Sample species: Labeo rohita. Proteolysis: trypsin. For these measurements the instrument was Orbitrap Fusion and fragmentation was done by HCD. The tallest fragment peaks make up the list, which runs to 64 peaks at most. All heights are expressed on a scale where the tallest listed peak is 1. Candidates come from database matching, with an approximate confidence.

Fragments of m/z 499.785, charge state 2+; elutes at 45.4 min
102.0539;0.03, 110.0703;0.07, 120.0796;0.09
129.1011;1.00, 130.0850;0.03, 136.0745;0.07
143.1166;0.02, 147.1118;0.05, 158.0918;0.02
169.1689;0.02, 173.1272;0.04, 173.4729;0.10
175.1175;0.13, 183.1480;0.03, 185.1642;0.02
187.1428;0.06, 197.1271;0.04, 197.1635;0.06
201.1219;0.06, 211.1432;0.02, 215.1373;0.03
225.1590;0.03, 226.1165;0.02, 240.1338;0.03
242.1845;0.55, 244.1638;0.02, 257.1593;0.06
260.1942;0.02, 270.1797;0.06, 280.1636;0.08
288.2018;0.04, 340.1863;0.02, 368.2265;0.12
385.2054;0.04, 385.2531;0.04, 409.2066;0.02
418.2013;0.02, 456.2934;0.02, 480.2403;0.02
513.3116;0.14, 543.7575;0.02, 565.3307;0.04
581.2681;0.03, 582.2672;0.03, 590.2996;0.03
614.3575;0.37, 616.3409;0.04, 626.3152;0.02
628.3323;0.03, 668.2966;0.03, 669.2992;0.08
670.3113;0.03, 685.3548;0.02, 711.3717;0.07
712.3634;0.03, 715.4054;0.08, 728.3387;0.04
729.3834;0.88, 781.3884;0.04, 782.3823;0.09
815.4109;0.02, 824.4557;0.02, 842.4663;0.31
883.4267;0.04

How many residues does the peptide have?
Number of residues: 9.

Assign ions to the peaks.
175.1175 y1 | 288.2018 y2 | 385.2531 y3 | 456.2934 y4 | 513.3116 y5 | 257.1593 y5²⁺ | 614.3575 y6 | 729.3834 y7 | 842.4663 y8 | 270.1797 b2 | 385.2054 b3 | 824.4557 b8 | 158.0918 y1-NH3 | 368.2265 y3-NH3 | 712.3634 y7-NH3 | 129.1011 a1 | 242.1845 a2 | 183.1480 int PI-CO | 211.1432 int PI | 226.1165 int GAP

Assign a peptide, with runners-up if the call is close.
(cam)-VLDTGAPIR (0.85)

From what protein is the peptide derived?
ATP synthase subunit beta (H4Q32_023731, A0ABQ8MC50), residues 180 to 188; it is shared, with other genes numbering 1.

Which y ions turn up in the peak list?
y1, y2, y3, y4, y5, y6, y7 and y8.

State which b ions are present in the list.
b2, b3 and b8.